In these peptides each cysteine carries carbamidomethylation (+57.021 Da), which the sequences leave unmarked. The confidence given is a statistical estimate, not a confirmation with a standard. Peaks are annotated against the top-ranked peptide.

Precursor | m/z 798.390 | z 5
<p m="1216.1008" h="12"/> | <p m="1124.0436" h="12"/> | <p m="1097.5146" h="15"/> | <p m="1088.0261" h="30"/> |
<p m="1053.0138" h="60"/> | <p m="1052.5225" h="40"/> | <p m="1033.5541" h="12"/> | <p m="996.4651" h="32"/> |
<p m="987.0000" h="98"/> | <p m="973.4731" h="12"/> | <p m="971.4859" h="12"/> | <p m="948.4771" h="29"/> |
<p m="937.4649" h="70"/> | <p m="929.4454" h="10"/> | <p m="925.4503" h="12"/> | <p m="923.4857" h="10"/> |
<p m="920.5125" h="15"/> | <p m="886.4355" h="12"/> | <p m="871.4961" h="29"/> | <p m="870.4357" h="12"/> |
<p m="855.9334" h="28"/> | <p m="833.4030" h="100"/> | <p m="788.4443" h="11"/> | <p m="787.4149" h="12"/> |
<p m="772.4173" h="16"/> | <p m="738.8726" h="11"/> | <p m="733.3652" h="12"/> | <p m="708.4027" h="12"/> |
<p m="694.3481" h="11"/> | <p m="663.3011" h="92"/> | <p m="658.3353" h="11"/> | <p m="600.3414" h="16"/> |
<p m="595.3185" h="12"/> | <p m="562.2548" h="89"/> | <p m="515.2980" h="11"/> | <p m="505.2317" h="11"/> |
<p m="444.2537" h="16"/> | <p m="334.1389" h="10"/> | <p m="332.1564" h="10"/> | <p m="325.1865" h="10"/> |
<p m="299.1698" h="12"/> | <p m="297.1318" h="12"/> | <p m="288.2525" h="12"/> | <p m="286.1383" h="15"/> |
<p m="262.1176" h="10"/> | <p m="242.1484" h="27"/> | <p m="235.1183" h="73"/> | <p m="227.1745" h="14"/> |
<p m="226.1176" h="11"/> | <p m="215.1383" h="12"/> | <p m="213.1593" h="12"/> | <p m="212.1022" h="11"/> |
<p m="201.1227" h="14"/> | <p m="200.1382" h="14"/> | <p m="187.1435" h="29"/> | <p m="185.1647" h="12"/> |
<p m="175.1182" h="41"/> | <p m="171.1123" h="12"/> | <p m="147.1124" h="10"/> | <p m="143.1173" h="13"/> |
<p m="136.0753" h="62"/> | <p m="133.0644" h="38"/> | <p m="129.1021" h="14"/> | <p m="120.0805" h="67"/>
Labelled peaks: {"120.08": "imm F", "136.08": "imm Y", "143.12": "internal-GL-CO", "171.11": "internal-GL", "175.12": "y1", "187.14": "internal-LT-CO", "212.10": "internal-NP", "215.14": "internal-LT", "235.12": "b2", "299.17": "internal-ANL", "325.19": "internal-NPL", "332.16": "y6^2", "505.23": "y4", "562.25": "y5", "658.34": "b17^3", "663.30": "y6", "733.37": "b13-NH3^2", "833.40": "y8", "855.93": "b15^2", "937.46": "b16^2", "987.00": "b17^2", "996.47": "y9", "1052.52": "b18^2", "1088.03": "b19^2", "1097.51": "y10", "1216.10": "b22^2"}
Leading candidate: PHPLTFDVNNPLHLDYVMAAANLFAQ(deam)TYGLTGSQDR
How sure: 0.40
Could also be: PHPLTFDVNNPLHLDYVMAAANLFAQTYGLTGSQDR isolated at M+1 (0.30); PHPLTFDVNNPLHLDYVMAAAN(deam)LFAQTYGLTGSQDR (0.20)
Protein's organism: Homo sapiens
Neutral mass: 3986.914 Da

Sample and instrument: Taxon: Homo sapiens. Experimental condition: run type: fraction series; strain: HEK293; material: cells; dose: 1 mg peptide; fraction: 03. Fragmentation was carried out by HCD.